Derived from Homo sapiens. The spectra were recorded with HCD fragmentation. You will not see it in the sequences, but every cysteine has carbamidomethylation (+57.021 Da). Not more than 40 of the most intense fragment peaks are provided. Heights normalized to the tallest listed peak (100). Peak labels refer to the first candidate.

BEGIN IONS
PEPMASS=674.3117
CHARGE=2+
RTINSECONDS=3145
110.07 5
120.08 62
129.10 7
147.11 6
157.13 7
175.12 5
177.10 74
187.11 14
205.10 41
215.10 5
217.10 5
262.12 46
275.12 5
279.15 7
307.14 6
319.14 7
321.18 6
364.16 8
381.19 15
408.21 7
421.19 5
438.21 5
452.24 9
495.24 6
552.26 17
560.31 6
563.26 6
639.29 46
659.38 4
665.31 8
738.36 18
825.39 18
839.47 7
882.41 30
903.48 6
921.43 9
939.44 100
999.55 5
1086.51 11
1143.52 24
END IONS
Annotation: {"y1 +K": 147.11, "y3 +SS": 321.18, "y4 +S": 408.21, "y5 +S": 495.24, "y6 +G": 552.26, "y7 +S": 639.29, "y8 +V": 738.36, "y9 +S": 825.39, "y10 +G": 882.41, "y11 +G": 939.44, "y12 +F": 1086.51, "y13 +G": 1143.52, "b2 +GF": 205.10, "b3 +G": 262.12, "y1-H2O": 129.10, "y11-H2O": 921.43, "y13-H2O^2+": 563.26, "a2": 177.10, "p-H2O^2+": 665.31, "internal-SV": 187.11, "internal-GFGG": 319.14, "Imm-F": 120.08}
Ranking:
1) GFGFGGSVSGSSSSK 0.99
Modifications: none; Elemental formula: C57H86N16O22; Calculated mass: 1346.6103 Da; Error: -1.0 ppm; Protein: Keratin, type II cytoskeletal 4 (KRT4, P19013); Location: 495-509; Protein's organism: Homo sapiens; Measured neutral mass: 1346.609 Da; Stretches of unproven order: G1-F2